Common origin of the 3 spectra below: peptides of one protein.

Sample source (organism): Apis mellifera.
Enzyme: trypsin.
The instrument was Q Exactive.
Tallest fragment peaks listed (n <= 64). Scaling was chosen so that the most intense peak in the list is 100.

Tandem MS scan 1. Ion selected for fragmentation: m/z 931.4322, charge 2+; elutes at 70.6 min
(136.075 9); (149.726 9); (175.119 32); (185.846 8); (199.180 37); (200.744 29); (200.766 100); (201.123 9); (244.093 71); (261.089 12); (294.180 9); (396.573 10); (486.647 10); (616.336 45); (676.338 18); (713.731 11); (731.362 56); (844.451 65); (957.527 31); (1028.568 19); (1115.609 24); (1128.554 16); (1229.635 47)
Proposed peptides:
1) DQMEENSALIDELAQR - very high, 99%
Peak assignments:
m/z 175.119: y1
m/z 244.093: b2
m/z 261.089: int ME
m/z 616.336: y5
m/z 731.362: y6
m/z 844.451: y7
m/z 957.527: y8
m/z 1028.568: y9
m/z 1115.609: y10
m/z 1229.635: y11

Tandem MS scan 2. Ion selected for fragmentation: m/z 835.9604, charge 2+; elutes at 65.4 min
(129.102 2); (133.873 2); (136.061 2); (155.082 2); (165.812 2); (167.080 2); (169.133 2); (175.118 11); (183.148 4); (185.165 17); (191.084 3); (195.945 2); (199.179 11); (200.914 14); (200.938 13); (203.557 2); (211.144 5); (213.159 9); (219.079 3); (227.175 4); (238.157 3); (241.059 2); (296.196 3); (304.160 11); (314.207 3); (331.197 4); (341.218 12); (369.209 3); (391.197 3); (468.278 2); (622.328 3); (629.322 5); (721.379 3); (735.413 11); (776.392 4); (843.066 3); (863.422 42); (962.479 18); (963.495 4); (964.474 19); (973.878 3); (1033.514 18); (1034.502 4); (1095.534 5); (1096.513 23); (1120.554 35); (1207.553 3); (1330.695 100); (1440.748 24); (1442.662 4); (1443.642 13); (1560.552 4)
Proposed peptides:
1) LVQPLSAVSFPVEER - very high, 99%
Peak assignments:
m/z 175.118: y1
m/z 183.148: int PL-CO
m/z 185.165: a2
m/z 211.144: int PL
m/z 213.159: b2
m/z 304.160: y2
m/z 341.218: b3
m/z 369.209: int PLSA
m/z 468.278: int PLSAV
m/z 629.322: y5
m/z 776.392: y6
m/z 863.422: y7
m/z 1120.554: y10
m/z 1330.695: y12
m/z 1440.748: y13-H2O
Probable second peptide in the scan: IISMQMGGDLGQVYR (2+, m/z 834.42): b2 227.175, b3 314.207, y5 622.328, y6 735.413, y9 964.474

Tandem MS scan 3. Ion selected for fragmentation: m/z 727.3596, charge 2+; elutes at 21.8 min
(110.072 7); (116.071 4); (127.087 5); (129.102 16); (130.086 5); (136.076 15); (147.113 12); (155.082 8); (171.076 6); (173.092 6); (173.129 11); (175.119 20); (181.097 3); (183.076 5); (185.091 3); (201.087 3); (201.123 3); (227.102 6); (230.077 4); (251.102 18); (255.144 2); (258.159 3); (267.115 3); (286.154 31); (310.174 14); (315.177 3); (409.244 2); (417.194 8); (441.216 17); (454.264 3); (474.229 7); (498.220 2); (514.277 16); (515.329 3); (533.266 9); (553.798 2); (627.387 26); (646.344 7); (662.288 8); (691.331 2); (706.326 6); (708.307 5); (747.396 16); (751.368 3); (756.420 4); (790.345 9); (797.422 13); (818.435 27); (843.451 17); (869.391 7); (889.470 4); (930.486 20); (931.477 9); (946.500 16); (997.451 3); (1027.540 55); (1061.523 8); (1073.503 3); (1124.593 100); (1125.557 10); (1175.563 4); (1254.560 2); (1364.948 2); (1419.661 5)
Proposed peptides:
1) EAEPPSSEPEIIR - very high, 99%
Peak assignments:
m/z 173.092: a2
m/z 175.119: y1
m/z 183.076: b2-H2O
m/z 185.091: int PS
m/z 201.087: b2
m/z 227.102: int EP
m/z 498.220: int PPSSE
m/z 514.277: y9 2+
m/z 553.798: y10-H2O 2+
m/z 627.387: y5
m/z 756.420: y6
m/z 843.451: y7
m/z 930.486: y8
m/z 1027.540: y9
m/z 1124.593: y10

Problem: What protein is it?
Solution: Microtubule-actin cross-linking factor 1 isoform X1 (LOC408779, A0A7M7MKD6).